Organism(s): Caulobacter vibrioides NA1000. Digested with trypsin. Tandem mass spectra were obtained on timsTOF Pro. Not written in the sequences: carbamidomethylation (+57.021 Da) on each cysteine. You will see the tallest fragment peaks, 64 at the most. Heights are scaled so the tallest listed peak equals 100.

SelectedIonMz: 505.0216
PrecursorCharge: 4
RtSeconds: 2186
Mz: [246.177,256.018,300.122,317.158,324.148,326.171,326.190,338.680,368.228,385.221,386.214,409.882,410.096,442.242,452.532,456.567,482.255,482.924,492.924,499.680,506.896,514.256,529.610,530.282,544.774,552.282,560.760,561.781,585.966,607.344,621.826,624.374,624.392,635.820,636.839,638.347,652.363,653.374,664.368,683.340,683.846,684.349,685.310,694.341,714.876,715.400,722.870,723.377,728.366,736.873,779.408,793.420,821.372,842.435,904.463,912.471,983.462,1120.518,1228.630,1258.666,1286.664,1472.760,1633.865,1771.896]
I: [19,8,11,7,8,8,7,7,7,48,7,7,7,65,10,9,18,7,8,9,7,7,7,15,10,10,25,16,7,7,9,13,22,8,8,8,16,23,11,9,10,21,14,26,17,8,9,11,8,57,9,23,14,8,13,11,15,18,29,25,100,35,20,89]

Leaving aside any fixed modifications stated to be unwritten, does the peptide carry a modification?
No, none.

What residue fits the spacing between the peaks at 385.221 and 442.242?
Here the gap is 57.021, a match for glycine (G) with its residue mass of 57.021.

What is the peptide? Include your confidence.
1. RIDGPLHDRPEWLADVK 99%

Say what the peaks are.
1286.664 -> b11 | 1771.896 -> b15 | 442.242 -> b4 | 736.873 -> b12^2 | 385.221 -> b3 | 1472.760 -> b12 | 1228.630 -> y10 | 1258.666 -> a11 | 793.420 -> b13^2 | 246.177 -> y2 | 904.463 -> b8 | 683.846 -> y11^2 iso1 | 683.340 -> y11^2 | 779.408 -> y13-18^2 | 842.435 -> y7-18 | 728.366 -> b12-17^2 | 386.214 -> b7-18^2

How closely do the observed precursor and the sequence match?
The calculated m/z is 505.0208, so the error is +1.6 ppm.